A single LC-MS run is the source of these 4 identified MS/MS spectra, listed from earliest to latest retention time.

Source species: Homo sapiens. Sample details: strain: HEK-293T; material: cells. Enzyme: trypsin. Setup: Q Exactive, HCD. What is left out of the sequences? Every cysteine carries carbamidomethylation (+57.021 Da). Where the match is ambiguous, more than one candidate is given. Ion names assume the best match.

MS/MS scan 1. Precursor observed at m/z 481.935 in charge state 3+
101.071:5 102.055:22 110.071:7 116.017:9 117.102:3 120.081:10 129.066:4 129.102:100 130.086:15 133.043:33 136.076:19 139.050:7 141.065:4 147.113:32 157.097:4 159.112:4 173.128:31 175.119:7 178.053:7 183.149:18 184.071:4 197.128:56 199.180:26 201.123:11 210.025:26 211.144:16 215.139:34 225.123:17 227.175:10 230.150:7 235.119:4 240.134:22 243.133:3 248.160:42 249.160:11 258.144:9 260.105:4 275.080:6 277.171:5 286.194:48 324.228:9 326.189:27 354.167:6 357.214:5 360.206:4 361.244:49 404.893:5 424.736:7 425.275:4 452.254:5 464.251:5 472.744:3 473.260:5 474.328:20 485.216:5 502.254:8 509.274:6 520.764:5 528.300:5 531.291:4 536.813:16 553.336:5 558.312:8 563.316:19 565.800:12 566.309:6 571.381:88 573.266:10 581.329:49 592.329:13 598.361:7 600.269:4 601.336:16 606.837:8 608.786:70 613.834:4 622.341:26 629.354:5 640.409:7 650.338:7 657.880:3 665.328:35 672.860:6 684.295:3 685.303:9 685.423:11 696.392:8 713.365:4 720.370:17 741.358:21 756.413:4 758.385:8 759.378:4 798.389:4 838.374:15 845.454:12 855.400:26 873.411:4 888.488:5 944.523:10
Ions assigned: y1 (147.11); y2 (248.16); y3 (361.24); y4 (474.33); y5 (571.38); y5²⁺ (286.19); y6 (685.42); y7 (845.45); y8 (944.52); y9²⁺ (536.81); y10²⁺ (601.34); y11²⁺ (657.88); b2 (243.13); b7 (873.41); y1-H2O (129.10); y1-NH3 (130.09); y2-H2O (230.15); y8-NH3²⁺ (464.25); y9-NH3²⁺ (528.30); y10-H2O²⁺ (592.33); b2-H2O (225.12); b3-H2O (354.17); b5-H2O (581.33); b6-H2O (741.36); b7-H2O (855.40); a1 (102.06); a2 (215.14); PII internal (324.23); EKV internal (357.21); PIIT internal (425.28); CNPI internal (485.22); Imm-C(cam) (133.04)
Proposed peptide: ELEKVCNPIITK
Probability: 0.99
Competing matches: n/a
Modifications: only the fixed ones
Molecular formula: C63H110N16O20S
Monoisotopic mass: 1442.7803 Da
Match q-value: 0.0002
Protein: Heat shock cognate 71 kDa protein (HSPA8, P11142)
Measured neutral mass: 1442.783 Da

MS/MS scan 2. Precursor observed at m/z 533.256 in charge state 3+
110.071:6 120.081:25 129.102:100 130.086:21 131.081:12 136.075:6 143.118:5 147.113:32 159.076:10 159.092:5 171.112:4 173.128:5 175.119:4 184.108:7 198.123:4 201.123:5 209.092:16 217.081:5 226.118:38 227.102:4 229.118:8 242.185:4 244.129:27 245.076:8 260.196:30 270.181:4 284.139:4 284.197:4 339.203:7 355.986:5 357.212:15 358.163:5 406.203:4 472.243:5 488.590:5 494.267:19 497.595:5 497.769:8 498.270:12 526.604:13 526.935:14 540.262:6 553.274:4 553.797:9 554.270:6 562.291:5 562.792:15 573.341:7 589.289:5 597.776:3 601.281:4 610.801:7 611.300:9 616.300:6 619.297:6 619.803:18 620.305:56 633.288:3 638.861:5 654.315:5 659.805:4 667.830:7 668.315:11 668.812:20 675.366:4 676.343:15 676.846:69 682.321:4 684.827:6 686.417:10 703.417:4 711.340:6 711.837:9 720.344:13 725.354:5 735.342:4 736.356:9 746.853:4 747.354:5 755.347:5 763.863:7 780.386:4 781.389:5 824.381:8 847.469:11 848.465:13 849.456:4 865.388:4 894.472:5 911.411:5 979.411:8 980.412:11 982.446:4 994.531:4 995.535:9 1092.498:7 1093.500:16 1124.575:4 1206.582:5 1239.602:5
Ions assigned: y5 (616.30); y11²⁺ (684.83); y12²⁺ (720.34); y13²⁺ (763.86); b2 (159.08); b9 (982.45); b10²⁺ (540.26); b11²⁺ (633.29); b13²⁺ (746.85); y12-H2O²⁺ (711.34); y12-NH3²⁺ (711.84); y13-NH3²⁺ (755.35); a2 (131.08); Imm-H (110.07); Imm-W (159.09); b13²⁺ M+1 (747.35)
Proposed peptide: ASAGECLRHPWLNS
Probability: 0.85
Competing matches: ASAEGCLRHPWLNS 0.05
Modifications: only the fixed ones
Molecular formula: C68H104N22O21S
Monoisotopic mass: 1596.7467 Da
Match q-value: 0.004
Protein: SRSF protein kinase 2 (SRPK2, P78362)
Measured neutral mass: 1596.746 Da

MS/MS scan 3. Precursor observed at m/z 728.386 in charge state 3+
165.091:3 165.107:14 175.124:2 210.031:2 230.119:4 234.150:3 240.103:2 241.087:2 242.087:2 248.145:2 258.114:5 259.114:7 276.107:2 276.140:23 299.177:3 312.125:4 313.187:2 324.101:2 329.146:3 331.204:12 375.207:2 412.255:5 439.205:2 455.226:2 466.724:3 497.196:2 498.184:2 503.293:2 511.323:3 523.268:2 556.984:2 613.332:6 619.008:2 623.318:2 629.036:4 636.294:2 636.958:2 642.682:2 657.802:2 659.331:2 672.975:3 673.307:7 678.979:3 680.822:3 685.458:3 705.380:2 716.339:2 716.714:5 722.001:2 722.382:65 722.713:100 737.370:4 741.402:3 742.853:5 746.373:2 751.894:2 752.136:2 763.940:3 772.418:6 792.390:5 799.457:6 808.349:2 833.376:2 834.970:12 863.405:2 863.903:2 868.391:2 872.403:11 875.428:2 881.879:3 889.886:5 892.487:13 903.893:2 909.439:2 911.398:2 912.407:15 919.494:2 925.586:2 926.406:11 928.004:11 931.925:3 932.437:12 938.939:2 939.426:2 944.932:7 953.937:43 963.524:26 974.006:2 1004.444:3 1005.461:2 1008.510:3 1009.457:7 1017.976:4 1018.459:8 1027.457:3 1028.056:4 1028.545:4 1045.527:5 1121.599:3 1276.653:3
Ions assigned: y4 (503.29); y6 (746.37); y7 (875.43); y8 (932.44); y8²⁺ (466.72); y9 (1045.53); y9²⁺ (523.27); y13²⁺ (763.94); y14²⁺ (799.46); y15²⁺ (834.97); y16²⁺ (892.49); y17²⁺ (928.00); y17³⁺ (619.01); y18²⁺ (963.52); y18³⁺ (642.68); y19²⁺ (1028.06); b3 (329.15); y17-NH3²⁺ (919.49); b5-H2O (497.20); b5-NH3 (498.18); b9-NH3 (909.44); b9-NH3²⁺ (455.23); b10-NH3 (1008.51); b11-NH3 (1121.60); prec-H2O³⁺ (722.38); prec-NH3³⁺ (722.71)
Proposed peptide: QEAADAALRVLIGENEKAER
Probability: 0.99
Competing matches: n/a
Modifications: none
Molecular formula: C91H155N29O33
Monoisotopic mass: 2182.1342 Da
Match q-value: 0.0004
Protein: Double-stranded RNA-specific adenosine deaminase (ADAR, P55265)
Measured neutral mass: 2182.136 Da

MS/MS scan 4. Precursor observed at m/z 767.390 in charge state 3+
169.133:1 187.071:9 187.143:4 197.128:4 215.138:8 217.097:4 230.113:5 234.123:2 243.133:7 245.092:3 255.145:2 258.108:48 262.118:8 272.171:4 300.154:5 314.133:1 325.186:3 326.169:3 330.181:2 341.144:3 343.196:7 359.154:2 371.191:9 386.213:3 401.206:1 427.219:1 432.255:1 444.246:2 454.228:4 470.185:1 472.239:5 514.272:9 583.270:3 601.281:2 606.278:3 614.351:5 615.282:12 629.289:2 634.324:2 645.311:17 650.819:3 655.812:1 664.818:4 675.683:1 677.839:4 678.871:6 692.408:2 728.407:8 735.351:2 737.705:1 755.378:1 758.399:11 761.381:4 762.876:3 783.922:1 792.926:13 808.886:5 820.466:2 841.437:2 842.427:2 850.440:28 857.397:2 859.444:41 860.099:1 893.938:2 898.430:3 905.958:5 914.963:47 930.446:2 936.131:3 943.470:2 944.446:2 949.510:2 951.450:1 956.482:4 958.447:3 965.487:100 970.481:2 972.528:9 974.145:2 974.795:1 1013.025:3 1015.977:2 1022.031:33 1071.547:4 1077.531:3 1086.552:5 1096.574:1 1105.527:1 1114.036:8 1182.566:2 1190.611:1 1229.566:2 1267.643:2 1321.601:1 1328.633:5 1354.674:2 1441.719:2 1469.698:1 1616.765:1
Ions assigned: y2 (272.17); y3 (386.21); y4 (514.27); y5 (645.31); y6 (758.40); y7 (859.44); y8 (972.53); y10²⁺ (614.35); y11²⁺ (678.87); y12²⁺ (728.41); y13²⁺ (792.93); y14²⁺ (850.44); y15²⁺ (914.96); y16²⁺ (965.49); y17²⁺ (1022.03); y18²⁺ (1086.55); b3 (258.11); b4 (371.19); b5 (472.24); b6 (601.28); b11 (1229.57); b11²⁺ (615.28); b12 (1328.63); b12²⁺ (664.82); b13 (1441.72); b16²⁺ (893.94); y2-NH3 (255.15); y7-H2O (841.44); y13-H2O²⁺ (783.92); y15-H2O²⁺ (905.96); y16-H2O²⁺ (956.48); y17-H2O²⁺ (1013.03); b5-H2O (454.23); b6-H2O (583.27); b11-H2O²⁺ (606.28); b12-H2O²⁺ (655.81); b14-H2O²⁺ (762.88); a3 (230.11); a4 (343.20); a5 (444.25); prec-H2O³⁺ (761.38); GE internal (187.07); LT-CO internal (187.14); LT-H2O internal (197.13); LT internal (215.14); EL internal (243.13); GEL internal (300.15)
Proposed peptide: AGELTEDEVERVITIMQNPR
Probability: 0.99
Competing matches: n/a
Modifications: none
Molecular formula: C96H162N28O35S
Monoisotopic mass: 2299.1478 Da
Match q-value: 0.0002
Protein: Small ribosomal subunit protein uS13 (RPS18, P62269)
Measured neutral mass: 2299.148 Da